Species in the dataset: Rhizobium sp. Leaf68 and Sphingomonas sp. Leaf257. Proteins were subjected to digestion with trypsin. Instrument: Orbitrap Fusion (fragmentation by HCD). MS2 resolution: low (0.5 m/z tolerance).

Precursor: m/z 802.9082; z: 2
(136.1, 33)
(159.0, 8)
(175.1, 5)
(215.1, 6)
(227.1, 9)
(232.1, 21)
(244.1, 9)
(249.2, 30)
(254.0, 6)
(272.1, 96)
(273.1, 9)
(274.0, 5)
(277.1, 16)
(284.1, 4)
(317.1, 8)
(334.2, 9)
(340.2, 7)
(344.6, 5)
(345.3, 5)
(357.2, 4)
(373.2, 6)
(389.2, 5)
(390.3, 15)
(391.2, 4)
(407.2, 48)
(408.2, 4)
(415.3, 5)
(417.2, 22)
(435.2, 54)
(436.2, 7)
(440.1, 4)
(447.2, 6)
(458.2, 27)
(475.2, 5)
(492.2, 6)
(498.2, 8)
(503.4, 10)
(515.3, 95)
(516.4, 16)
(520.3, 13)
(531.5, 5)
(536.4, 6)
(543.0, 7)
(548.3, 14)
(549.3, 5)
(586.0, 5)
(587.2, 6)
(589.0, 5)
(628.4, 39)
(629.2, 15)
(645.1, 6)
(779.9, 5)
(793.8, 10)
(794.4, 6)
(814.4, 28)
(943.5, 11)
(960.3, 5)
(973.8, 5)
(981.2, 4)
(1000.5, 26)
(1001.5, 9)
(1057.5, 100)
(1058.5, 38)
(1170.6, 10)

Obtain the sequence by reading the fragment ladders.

The precursor ion at m/z 802.9082 carries charge 2+, so its neutral mass is 1603.802 Da.

Stepping through the y ions from the C-terminus, beginning from water plus a proton (19.018):
y1 175.1: +156.1 = R
y2 232.1: +57.0 = G
y4 458.2: +226.1 = a gap that fits E + P, or L/I + L/I (order open)
y5 515.3: +57.1 = G
y6 628.4: +113.1 = L/I
y7 814.4: +186.0 = W
y8 943.5: +129.1 = E
y9 1000.5: +57.0 = G
y10 1057.5: +57.0 = G
y11 1170.6: +113.1 = L/I
From: last y ion; to: whole peptide (MH+); difference: 434.2 = an unresolved gap

b-ion series, N-terminus onward, starting at 1.007 (a proton):
b? 272.1: +271.1 = a gap that fits D + R (order open)
b? 435.2: +163.1 = Y
b? 548.3: +113.1 = L/I

Partial sequence: [271.1]YLGGEWLG[226.1]GR. Any L could be I.

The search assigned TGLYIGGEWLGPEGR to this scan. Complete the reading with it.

271.1: TGL, 271.153 by calculation
226.1: PE, 226.095 by calculation
The peptide's calculated mass is 1603.799 Da.

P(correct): 0.99
Peak labels: immonium Y = 136.1 | y1+ = 175.1 | y2-NH3+ = 215.1 | y2+ = 232.1 | a3+ = 244.1 | b3+ = 272.1 | a4+ = 407.2 | b4-H2O+ = 417.2 | b4+ = 435.2 | b4+ 13C = 436.2 | y4+ = 458.2 | y5-NH3+ = 498.2 | y5+ = 515.3 | y5+ 13C = 516.4 | a5+ = 520.3 | b5+ = 548.3 | b5+ 13C = 549.3 | y11++ = 586.0 | b6-H2O+ = 587.2 | y6+ = 628.4 | y6+ 13C = 629.2 | precursor-H2O++ = 793.8 | y7+ = 814.4 | y8+ = 943.5 | y9+ = 1000.5 | y9+ 13C = 1001.5 | y10+ = 1057.5 | y10+ 13C = 1058.5 | y11+ = 1170.6